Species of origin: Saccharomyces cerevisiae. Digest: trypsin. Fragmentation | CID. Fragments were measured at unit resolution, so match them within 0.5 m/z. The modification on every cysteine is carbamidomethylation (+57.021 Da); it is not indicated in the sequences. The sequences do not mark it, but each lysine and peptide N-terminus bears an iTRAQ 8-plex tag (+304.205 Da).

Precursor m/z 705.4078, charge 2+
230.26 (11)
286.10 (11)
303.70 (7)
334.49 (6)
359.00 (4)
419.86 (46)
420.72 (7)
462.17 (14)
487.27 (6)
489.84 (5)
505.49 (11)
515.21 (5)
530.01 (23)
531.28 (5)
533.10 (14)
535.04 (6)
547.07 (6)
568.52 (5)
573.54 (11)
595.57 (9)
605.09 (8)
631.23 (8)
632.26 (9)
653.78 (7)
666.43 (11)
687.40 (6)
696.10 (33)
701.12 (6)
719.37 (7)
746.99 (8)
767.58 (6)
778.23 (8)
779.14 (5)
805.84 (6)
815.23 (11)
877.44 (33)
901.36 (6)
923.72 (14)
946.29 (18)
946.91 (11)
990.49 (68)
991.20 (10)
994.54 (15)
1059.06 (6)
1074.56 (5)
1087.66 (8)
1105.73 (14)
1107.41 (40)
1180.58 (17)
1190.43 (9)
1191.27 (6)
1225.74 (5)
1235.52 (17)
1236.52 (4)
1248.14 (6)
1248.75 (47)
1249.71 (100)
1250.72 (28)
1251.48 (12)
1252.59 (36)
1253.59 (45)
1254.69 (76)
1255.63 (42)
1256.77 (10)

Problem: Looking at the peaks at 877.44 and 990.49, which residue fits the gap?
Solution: That is a gap of 113.05, so it matches leucine or isoleucine (L/I) (residue mass 113.08).

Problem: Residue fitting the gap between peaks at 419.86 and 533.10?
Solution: A gap of 113.24 fits leucine or isoleucine (L/I), residue mass 113.08.

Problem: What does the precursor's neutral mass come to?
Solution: By the relation M = (m/z − 1.00728) × 2, M is 1408.801 Da.

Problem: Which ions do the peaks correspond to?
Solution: {"y3-NH3": 286.10, "b1": 419.86, "b1 isotope": 420.72, "y5": 487.27, "b2-H2O": 515.21, "b2": 533.10, "b3": 632.26, "precursor-H2O++": 696.10, "b4-H2O": 701.12, "b4": 719.37, "y8": 778.23, "y8 isotope": 779.14, "y9": 877.44, "y10": 990.49, "b7": 994.54, "b8": 1107.41, "b10": 1235.52, "b10 isotope": 1236.52}

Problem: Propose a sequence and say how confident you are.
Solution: {"DLVSFGAIGAR": "high"}